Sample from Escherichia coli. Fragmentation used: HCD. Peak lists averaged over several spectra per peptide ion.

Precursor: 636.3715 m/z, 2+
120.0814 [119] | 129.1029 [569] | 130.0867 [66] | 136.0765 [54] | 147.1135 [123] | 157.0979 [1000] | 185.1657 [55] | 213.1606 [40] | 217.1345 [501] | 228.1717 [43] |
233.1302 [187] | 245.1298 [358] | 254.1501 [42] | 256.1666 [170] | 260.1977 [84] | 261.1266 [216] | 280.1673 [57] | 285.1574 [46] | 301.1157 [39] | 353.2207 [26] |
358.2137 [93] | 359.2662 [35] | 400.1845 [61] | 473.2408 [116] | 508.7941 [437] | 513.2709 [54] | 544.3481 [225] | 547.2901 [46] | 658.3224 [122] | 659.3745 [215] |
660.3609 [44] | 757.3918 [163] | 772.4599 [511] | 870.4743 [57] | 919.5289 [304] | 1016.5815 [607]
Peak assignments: y1 147.11 | y2 260.20 | y3 359.27 | y5 544.35 | y6 659.37 | y7 772.46 | y8 919.53 | y9 1016.58 | y9++ 508.79 | b1 157.10 | b2 256.17 | b3 353.22 | y1-NH3 130.09 | a1 129.10 | a2 228.17 | int VI-CO 185.17 | int VI 213.16 | int PF-CO 217.13 | int PF 245.13 | int GQV 285.16 | int DGQ 301.12 | int PFL 358.21 | int DGQV 400.18 | int PFLD 473.24 | int PFLDGQ 658.32 | immonium F 120.08
Peptide: [Carbamyl]-LVPFLDGQVIK
ID confidence: very high
Alternatives: n/a
PTMs: carbamylation on the N-terminus | Monoisotopic mass: 1270.7285 Da | Bond coverage: 9 of 10